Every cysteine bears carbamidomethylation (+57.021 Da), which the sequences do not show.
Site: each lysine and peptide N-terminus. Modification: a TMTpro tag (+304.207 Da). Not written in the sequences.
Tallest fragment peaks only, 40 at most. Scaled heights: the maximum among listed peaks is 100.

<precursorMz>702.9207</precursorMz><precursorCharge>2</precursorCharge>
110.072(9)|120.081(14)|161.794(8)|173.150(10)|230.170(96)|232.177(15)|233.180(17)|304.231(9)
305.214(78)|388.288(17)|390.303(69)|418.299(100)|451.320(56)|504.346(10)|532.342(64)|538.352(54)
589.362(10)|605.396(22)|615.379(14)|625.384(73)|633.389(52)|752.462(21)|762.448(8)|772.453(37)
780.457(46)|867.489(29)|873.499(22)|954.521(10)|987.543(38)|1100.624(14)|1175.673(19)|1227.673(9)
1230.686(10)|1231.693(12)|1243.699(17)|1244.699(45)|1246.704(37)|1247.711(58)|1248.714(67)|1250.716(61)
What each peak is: 451.320: y1 | 538.352: y2 | 625.384: y3 | 772.453: y4 | 873.499: y5 | 987.543: y6 | 418.299: b1 | 532.342: b2 | 633.389: b3 | 780.457: b4 | 867.489: b5 | 954.521: b6 | 615.379: b3-H2O | 762.448: b4-H2O | 390.303: a1 | 504.346: a2 | 605.396: a3 | 752.462: a4 | 120.081: immonium F | 305.214: intact tag
Match: LNTFSSK
Assignment confidence: confident, 99%
Modifications: only the fixed ones | Formula: C51[13C]14H107N11[15N]4O18 | Calculated monoisotopic mass: 1403.8270 Da | Bond coverage: 6 of 6 | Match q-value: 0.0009 | Precursor neutral mass: 1403.827 Da | Cleavage: one end was not made by the enzyme | Order not shown by the fragments: none

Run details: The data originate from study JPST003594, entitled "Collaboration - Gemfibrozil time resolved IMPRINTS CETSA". Material from Homo sapiens was analysed. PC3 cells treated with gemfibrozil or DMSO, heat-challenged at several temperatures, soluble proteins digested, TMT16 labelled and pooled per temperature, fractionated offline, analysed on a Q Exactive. The protease here was trypsin. The instrument in this experiment was Q Exactive; ions were fragmented by HCD.